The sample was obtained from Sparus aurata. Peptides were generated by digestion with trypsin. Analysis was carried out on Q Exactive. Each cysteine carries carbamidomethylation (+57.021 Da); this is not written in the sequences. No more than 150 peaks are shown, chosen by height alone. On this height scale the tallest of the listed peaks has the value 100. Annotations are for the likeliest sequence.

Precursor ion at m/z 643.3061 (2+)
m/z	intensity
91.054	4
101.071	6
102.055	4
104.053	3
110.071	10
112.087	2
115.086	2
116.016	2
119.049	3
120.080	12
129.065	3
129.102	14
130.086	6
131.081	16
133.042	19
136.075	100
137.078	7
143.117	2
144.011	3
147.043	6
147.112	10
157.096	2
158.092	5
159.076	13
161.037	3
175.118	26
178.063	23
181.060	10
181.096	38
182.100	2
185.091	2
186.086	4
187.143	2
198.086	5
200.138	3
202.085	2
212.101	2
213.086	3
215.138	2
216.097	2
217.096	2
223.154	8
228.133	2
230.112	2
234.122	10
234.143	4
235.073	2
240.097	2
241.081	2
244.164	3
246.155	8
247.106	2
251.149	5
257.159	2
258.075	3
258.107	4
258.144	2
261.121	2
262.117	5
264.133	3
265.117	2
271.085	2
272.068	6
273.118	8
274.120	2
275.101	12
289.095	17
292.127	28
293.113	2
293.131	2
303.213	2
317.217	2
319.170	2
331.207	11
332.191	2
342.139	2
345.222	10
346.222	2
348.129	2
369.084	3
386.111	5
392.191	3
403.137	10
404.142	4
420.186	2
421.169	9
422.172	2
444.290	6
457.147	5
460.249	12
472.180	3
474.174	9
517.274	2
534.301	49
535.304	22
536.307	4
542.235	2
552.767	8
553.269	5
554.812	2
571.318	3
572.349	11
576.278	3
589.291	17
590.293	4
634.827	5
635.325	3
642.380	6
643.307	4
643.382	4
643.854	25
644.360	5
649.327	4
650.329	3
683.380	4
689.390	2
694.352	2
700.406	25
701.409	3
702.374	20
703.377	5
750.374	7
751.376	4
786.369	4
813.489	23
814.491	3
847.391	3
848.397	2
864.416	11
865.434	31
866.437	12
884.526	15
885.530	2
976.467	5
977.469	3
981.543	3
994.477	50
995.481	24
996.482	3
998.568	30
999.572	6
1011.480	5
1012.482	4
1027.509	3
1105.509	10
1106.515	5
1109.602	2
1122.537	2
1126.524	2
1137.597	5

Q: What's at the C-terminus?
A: Arginine (R).

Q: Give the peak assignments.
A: imm(Q) (101.071); imm(E) (102.055); imm(R-NH3) (112.087); imm(Y) (136.075); imm(Y) isotope (137.078); y1-NH3 (158.092); y1 (175.118); y2-NH3 (257.159); a2 (264.133); b2-NH3 (275.101); b2 (292.127); b2 isotope (293.131); y3 (331.207); b3 (421.169); b3 isotope (422.172); y4 (460.249); y9-H2O++ (552.767); y9-H2O++ isotope (553.269); y5 (589.291); y5 isotope (590.293); precursor++ (643.307); y6 (702.374); y6 isotope (703.377); y7 (865.434); y7 isotope (866.437); y8-H2O (976.467); y8-H2O isotope (977.469); y8 (994.477); y8 isotope (995.481); y8 2nd isotope (996.482); y9-NH3 (1105.509); y9-NH3 isotope (1106.515); y9 (1122.537)

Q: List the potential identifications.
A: YQEYIEEGVR (confident, 99%)

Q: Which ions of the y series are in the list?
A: y1, y3, y4, y5, y6, y7, y8 and y9.

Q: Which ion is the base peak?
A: Peak m/z 136.075 -> imm(Y): the immonium ion of tyrosine.